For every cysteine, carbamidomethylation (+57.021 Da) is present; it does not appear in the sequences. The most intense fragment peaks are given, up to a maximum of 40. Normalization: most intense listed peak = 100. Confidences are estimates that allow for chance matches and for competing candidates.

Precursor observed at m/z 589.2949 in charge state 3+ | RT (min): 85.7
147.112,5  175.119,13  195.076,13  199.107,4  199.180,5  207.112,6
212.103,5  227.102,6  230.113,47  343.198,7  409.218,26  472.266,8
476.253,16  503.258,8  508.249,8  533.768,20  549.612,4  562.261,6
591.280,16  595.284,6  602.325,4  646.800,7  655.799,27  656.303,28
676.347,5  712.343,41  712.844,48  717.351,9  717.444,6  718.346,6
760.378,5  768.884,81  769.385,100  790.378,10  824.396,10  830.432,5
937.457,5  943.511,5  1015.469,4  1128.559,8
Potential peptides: {"TQLLEDDSLRADYAR": 0.99}
Calculated monoisotopic mass: 1764.8642 Da
Precursor error: -0.8 ppm
Intensity explained: 78%
Cleavages seen: 9 of 14
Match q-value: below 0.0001
Stretches of unproven order: T1-Q2, S8-R10, A11-D12, Y13-A14
Marked peaks:
- y1, 175.12
- b2-H2O, 212.10
- b2, 230.11
- b3, 343.20
- y3, 409.22
- y8²⁺, 476.25
- y9²⁺, 533.77
- y10²⁺, 591.28
- y5, 595.28
- y11-H2O²⁺, 646.80
- y11²⁺, 655.80
- y11²⁺+i, 656.30
- y12²⁺, 712.34
- y12²⁺+i, 712.84
- y13-NH3²⁺, 760.38
- y13²⁺, 768.88
- y13²⁺+i, 769.39
- y14-NH3²⁺, 824.40
Another precursor seems to contribute: LHGAEPANFLDVGGGANK (3+, m/z 589.63): y1 147.11, y6 503.26, b5 508.25, y7 602.33, y8 717.35, b8 790.38, y9 830.43, b9 937.46

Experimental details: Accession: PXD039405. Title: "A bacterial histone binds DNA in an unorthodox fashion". The sample: organism: Bdellovibrio bacteriovorus; material: cells; extract: whole cell extract; method: Q Exactive, HCD, 120 min gradient. Proteins were cut into peptides with trypsin. The technique used to fragment the peptides was HCD.